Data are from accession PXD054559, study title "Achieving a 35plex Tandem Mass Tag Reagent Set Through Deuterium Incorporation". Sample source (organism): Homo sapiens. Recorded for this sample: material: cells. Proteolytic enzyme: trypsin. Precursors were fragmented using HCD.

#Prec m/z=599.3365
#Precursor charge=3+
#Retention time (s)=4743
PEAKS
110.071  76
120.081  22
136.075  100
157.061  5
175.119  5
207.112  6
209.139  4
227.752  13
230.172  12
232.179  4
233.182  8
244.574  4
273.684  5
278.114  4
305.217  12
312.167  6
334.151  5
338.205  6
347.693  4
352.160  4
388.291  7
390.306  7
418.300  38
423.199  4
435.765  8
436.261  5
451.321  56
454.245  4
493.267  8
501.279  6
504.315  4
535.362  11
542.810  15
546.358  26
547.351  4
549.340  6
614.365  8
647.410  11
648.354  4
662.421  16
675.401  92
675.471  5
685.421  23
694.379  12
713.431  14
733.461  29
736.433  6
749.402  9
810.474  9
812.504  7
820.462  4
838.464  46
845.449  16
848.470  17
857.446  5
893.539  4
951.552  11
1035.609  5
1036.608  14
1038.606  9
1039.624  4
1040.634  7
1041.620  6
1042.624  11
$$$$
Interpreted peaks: 451.321 = y1 | 685.421 = y3 | 845.449 = y4 | 418.300 = b1 | 546.358 = b2 | 675.401 = b3 | 838.464 = b4 | 951.552 = b5 | 390.306 = a1 | 647.410 = a3 | 810.474 = a4 | 120.081 = immonium F | 136.075 = immonium Y | 305.217 = whole tag
Suggested sequence: [+304.2071]-LQEYLC[+57.0215]SFK[+304.2071] - secure
Modifications: a TMTpro tag on the N-terminus, carbamidomethylation on C6 and a TMTpro tag on K9
Formula: C70[13C]14H132N14[15N]4O22S
Calculated mass: 1794.9835 Da
Precursor error: +2.3 ppm
From protein: La-related protein 1B (LARP1B, Q659C4)
Residues: 833-841
Species: Homo sapiens
Residues whose order the peaks leave open: S7-F8